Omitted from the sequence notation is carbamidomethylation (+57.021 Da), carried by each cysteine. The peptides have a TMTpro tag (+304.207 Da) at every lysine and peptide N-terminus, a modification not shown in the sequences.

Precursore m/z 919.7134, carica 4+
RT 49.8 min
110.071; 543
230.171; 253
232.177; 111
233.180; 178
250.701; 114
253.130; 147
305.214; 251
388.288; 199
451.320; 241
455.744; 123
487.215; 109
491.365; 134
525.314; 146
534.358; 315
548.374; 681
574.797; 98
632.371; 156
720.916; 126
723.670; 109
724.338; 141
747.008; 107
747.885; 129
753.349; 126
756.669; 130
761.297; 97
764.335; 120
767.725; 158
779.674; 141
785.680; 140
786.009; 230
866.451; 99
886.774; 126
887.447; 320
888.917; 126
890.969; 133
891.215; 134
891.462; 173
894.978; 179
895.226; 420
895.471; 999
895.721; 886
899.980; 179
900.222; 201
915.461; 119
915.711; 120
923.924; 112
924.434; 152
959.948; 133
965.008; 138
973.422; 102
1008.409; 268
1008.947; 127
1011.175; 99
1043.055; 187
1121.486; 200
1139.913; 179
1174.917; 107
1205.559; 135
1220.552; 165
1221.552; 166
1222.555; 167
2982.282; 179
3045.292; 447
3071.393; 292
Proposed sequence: QKS[Phospho]DAEEDGVTGSQDEEDSKPK
Est. probability: 90%
Mods: phosphorylation on S3; Formula: C126[13C]28H252N31[15N]8O60P; Backbone bonds with an ion: 6 of 21; Neutral mass: 3674.824 Da; Order not shown by the fragments: Q1-D8, G9-V10, T11-D15, E16-D18, S19-K20
Peak assignments:
110.071; 543 n/a
230.171; 253 n/a
232.177; 111 n/a
233.180; 178 n/a
250.701; 114 n/a
253.130; 147 n/a
305.214; 251 tag ion
388.288; 199 n/a
451.320; 241 y(1)+
455.744; 123 n/a
487.215; 109 n/a
491.365; 134 n/a
525.314; 146 b(4)-H3PO4++
534.358; 315 y(4)++
548.374; 681 y(2)+
574.797; 98 n/a
632.371; 156 n/a
720.916; 126 y(7)++
723.670; 109 n/a
724.338; 141 n/a
747.008; 107 n/a
747.885; 129 n/a
753.349; 126 n/a
756.669; 130 n/a
761.297; 97 n/a
764.335; 120 n/a
767.725; 158 n/a
779.674; 141 n/a
785.680; 140 n/a
786.009; 230 n/a
866.451; 99 n/a
886.774; 126 n/a
887.447; 320 n/a
888.917; 126 n/a
890.969; 133 n/a
891.215; 134 n/a
891.462; 173 n/a
894.978; 179 n/a
895.226; 420 prec-H3PO4++++
895.471; 999 prec-H3PO4++++ 13C
895.721; 886 prec-H3PO4++++ 13C2
899.980; 179 n/a
900.222; 201 n/a
915.461; 119 prec-NH3++++
915.711; 120 prec-NH3++++ 13C
923.924; 112 n/a
924.434; 152 n/a
959.948; 133 n/a
965.008; 138 y(12)++
973.422; 102 n/a
1008.409; 268 n/a
1008.947; 127 n/a
1011.175; 99 n/a
1043.055; 187 y(14)++
1121.486; 200 n/a
1139.913; 179 n/a
1174.917; 107 n/a
1205.559; 135 n/a
1220.552; 165 n/a
1221.552; 166 n/a
1222.555; 167 n/a
2982.282; 179 n/a
3045.292; 447 n/a
3071.393; 292 n/a

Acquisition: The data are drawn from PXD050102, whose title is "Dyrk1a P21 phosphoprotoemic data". The sample was sourced from Mus musculus. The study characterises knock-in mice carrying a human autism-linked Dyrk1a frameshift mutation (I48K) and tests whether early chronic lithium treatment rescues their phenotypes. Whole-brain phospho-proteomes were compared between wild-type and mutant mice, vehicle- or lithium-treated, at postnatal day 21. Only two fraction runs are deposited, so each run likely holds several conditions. Conditions of this sample: material: whole brain; time: postnatal day 21; extract: phosphopeptide immunoaffinity enrichment. Proteolytic enzyme: trypsin. Instrument: Orbitrap Fusion; fragmentation: HCD.